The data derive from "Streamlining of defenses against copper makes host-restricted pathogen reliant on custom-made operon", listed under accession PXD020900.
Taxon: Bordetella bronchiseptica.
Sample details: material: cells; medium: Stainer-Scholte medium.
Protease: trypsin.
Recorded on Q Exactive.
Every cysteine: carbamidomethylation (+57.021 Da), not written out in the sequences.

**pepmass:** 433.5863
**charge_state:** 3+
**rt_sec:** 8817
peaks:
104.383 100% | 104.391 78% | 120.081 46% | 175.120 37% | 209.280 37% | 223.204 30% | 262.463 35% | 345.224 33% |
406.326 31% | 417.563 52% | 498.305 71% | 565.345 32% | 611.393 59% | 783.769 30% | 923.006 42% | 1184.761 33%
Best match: LRVELLDDVAR [90%]
Calculated monoisotopic mass: 1297.7354 Da
Bond coverage: 4 of 10
Protein's organism: Bordetella bronchiseptica
Observed mass: 1297.737 Da
Order taken from the database: L1-E4, L6-D8, V9-A10
Annotation:
* 175.120 = y(1)
* 345.224 = y(3)
* 498.305 = b(4)
* 611.393 = b(5)